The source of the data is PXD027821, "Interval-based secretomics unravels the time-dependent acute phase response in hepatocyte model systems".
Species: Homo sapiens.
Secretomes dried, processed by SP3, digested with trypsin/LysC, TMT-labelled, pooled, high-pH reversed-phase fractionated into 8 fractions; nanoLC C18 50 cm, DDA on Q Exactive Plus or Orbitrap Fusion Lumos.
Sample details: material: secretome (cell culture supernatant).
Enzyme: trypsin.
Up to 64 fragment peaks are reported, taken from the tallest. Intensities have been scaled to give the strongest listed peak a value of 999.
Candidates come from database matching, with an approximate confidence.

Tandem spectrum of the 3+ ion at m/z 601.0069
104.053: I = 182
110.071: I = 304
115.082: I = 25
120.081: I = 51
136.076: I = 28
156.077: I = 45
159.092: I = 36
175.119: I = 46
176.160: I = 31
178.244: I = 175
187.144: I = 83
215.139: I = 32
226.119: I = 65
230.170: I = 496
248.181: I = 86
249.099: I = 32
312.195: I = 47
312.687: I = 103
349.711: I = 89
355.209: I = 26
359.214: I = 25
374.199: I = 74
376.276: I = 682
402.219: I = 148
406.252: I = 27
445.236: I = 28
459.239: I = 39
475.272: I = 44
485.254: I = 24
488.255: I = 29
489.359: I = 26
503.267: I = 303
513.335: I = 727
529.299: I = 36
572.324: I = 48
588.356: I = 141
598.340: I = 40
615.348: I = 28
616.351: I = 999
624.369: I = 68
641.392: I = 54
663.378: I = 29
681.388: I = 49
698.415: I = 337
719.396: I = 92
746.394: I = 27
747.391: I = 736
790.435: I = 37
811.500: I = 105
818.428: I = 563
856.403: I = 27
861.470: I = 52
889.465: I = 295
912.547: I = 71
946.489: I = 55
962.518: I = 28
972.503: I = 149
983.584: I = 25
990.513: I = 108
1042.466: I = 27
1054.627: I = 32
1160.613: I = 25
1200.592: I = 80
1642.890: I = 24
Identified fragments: 376.28: y1+, 513.34: y2+, 641.39: y3+, 698.42: y4+, 349.71: y4++, 811.50: y5+, 406.25: y5++, 912.55: y6+, 983.58: y7+, 1054.63: y8+, 402.22: b2+, 503.27: b3+, 616.35: b4+, 747.39: b5+, 818.43: b6+, 889.47: b7+, 990.51: b8+, 1160.61: b10+, 624.37: y3-NH3+, 312.69: y3-NH3++, 681.39: y4-NH3+, 485.25: b3-H2O+, 598.34: b4-H2O+, 972.50: b8-H2O+, 475.27: a3+, 588.36: a4+, 719.40: a5+, 790.44: a6+, 861.47: a7+, 962.52: a8+, 187.14: int. TL-CO, 215.14: int. TL, 104.05: imm M, 110.07: imm H, 230.17: tag ion
Best candidate: (+229.16)-GDTLMAATLGQHK(+229.16)
Confidence in the match: secure, 99%
Mods: a TMT 6/10/11-plex tag on the N-terminus and a TMT 6/10/11-plex tag on K13
Molecular formula: C72[13C]8H135N19[15N]2O23S
Monoisotopic mass: 1799.9969 Da
Bond coverage: 11 of 12
Source protein: N-acetylgalactosamine-6-sulfatase (GALNS, P34059)
Precursor neutral mass: 1799.999 Da
Residues whose order the peaks leave open: G1-D2